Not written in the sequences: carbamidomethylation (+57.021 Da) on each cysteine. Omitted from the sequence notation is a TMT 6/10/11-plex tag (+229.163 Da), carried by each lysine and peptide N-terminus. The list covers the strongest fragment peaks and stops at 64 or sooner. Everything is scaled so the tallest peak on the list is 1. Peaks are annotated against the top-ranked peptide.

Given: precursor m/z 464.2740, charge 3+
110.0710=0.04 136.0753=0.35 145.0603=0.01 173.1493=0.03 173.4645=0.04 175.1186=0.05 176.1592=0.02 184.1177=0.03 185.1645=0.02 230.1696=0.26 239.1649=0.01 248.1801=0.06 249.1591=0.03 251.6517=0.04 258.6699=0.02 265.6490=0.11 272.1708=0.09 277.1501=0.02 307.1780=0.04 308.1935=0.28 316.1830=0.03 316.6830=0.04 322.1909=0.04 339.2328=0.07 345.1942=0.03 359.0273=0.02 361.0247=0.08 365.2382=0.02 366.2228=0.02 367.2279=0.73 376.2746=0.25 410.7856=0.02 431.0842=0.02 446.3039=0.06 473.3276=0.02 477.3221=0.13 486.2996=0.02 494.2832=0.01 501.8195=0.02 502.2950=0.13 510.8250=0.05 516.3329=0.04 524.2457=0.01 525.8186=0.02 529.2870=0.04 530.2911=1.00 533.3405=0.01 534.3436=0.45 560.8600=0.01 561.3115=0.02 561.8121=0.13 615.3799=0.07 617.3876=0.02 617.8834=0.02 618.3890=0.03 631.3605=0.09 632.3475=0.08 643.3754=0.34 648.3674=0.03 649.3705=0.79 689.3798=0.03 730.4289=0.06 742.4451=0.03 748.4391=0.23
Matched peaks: 376.27 y1 +K | 534.34 y3 +TG | 649.37 y4 +D | 748.44 y5 +V | 643.38 b3 +LWN | 742.45 b4 +V | 516.33 y3-18 | 258.67 y3-18(2+) | 631.36 y4-18 | 632.35 y4-17 | 316.18 y4-18(2+) | 730.43 y5-18 | 615.38 a3 | 230.17 tag ion
Best hit: LWNVDTGK
Chance of being right: 0.90
Runners-up: LWNVDGTK (prob. 0.05)
Two adjacent residues could be the other way round.
Formula: C58[13C]8H105N13[15N]2O17 | Calculated monoisotopic mass: 1389.8022 Da | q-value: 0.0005 | Species: Chaetomium thermophilum | Measured neutral mass: 1389.800 Da

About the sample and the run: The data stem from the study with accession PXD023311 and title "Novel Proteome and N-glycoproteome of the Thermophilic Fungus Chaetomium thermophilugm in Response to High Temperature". Taxon: Thermochaetoides thermophila. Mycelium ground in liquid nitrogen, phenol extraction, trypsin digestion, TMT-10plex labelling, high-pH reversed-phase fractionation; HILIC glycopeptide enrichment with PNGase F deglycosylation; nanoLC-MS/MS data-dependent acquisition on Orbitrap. The sample: strain: CGMCC 3.17990; material: mycelium; medium: CCM medium; time: 3 days growth; temperature: 30, 50 and 55 °C mixed in one TMT set; fraction: 4. Peptides were generated by digestion with trypsin. Run on Q Exactive Plus, fragmented with HCD.